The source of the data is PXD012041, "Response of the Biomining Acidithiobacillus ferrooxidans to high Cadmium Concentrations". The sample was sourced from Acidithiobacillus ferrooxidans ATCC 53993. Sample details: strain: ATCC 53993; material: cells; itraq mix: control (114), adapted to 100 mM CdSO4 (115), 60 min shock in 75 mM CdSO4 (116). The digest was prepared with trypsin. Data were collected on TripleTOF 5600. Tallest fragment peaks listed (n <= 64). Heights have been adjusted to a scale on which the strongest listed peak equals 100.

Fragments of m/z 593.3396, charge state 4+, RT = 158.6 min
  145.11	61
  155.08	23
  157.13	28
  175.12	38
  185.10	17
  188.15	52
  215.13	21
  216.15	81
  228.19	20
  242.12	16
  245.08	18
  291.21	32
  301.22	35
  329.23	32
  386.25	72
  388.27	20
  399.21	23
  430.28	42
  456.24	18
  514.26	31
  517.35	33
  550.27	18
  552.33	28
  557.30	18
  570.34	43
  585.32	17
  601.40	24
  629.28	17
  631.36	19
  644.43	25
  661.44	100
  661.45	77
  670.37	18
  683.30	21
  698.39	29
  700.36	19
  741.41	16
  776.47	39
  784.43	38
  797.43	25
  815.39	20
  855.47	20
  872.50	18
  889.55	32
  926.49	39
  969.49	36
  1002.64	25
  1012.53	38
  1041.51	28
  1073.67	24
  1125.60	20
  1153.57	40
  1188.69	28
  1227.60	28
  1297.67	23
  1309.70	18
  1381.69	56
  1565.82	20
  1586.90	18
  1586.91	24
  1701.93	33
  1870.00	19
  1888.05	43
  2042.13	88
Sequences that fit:
* [+144.1021]-AIGPSVDELRDAILDTLK[+144.1021]R | almost certain
Mods: an iTRAQ 4-plex tag on the N-terminus and an iTRAQ 4-plex tag on K18
Formula: C98[13C]6H180N28[15N]2O32
Calculated monoisotopic mass: 2369.3522 Da
Backbone bonds with an ion: 14 of 18
Source protein: MBL fold metallo-hydrolase (DN052_09730, A0A2W1K1W4)
Residues: 222-240
Observed mass: 2369.329 Da
Stretches of unproven order: E8-R10, T16-K18
Assignments:
  145.11	61 (whole tag)
  155.08	23 (?)
  157.13	28 (?)
  175.12	38 (y1)
  185.10	17 (?)
  188.15	52 (a1)
  215.13	21 (?)
  216.15	81 (b1)
  228.19	20 (?)
  242.12	16 (?)
  245.08	18 (int(DE))
  291.21	32 (?)
  301.22	35 (?)
  329.23	32 (b2)
  386.25	72 (b3)
  388.27	20 (?)
  399.21	23 (?)
  430.28	42 (y2-NH3)
  456.24	18 (?)
  514.26	31 (int(DELR))
  517.35	33 (?)
  550.27	18 (?)
  552.33	28 (b5-H2O)
  557.30	18 (?)
  570.34	43 (b5)
  585.32	17 (?)
  601.40	24 (?)
  629.28	17 (?)
  631.36	19 (?)
  644.43	25 (y4-NH3)
  661.44	100 (?)
  661.45	77 (y4)
  670.37	18 (?)
  683.30	21 (?)
  698.39	29 (?)
  700.36	19 (?)
  741.41	16 (b13++)
  776.47	39 (y5)
  784.43	38 (b7)
  797.43	25 (?)
  815.39	20 (?)
  855.47	20 (b15++)
  872.50	18 (?)
  889.55	32 (y6)
  926.49	39 (?)
  969.49	36 (?)
  1002.64	25 (y7)
  1012.53	38 (?)
  1041.51	28 (?)
  1073.67	24 (y8)
  1125.60	20 (?)
  1153.57	40 (?)
  1188.69	28 (y9)
  1227.60	28 (?)
  1297.67	23 (b11)
  1309.70	18 (?)
  1381.69	56 (?)
  1565.82	20 (?)
  1586.90	18 (?)
  1586.91	24 (y12)
  1701.93	33 (y13)
  1870.00	19 (?)
  1888.05	43 (y15)
  2042.13	88 (y17)